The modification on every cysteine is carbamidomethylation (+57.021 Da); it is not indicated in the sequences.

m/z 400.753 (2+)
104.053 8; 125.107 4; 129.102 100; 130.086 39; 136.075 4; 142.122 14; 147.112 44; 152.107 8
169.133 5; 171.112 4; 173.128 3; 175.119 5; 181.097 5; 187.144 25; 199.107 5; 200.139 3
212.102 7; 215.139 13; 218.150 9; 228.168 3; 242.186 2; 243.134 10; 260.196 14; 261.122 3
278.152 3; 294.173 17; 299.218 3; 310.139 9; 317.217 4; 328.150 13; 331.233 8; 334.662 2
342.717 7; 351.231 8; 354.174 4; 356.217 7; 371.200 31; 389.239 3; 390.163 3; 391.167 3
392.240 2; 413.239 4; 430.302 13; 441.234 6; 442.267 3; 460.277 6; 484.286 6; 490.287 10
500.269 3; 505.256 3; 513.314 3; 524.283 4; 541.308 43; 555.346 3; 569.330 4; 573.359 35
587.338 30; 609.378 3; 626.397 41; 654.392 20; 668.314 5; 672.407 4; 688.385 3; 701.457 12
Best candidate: RVDIGLK
Posterior probability: 98%
Also possible: none close
PTMs: none
Elemental formula: C35H65N11O10
Monoisotopic mass: 799.4916 Da
Explained intensity: 51%
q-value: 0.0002
Taxon: Homo sapiens
Observed mass: 799.491 Da
Residues the ladder does not order: R1-D3
Fragment assignments:
129.102 y1-H2O
147.112 y1
541.308 b5
626.397 a6
130.086 y1-NH3
371.200 b3
654.392 b6
260.196 y2
430.302 y4
484.286 b4
317.217 y3
524.283 b5-NH3
354.174 b3-NH3
513.314 a5
242.186 y2-H2O
392.240 precursor-NH3(2+)

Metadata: The sample was sourced from Homo sapiens. Proteolysis was carried out with trypsin. The mass spectrometer used was Q Exactive Plus, with HCD as the fragmentation method.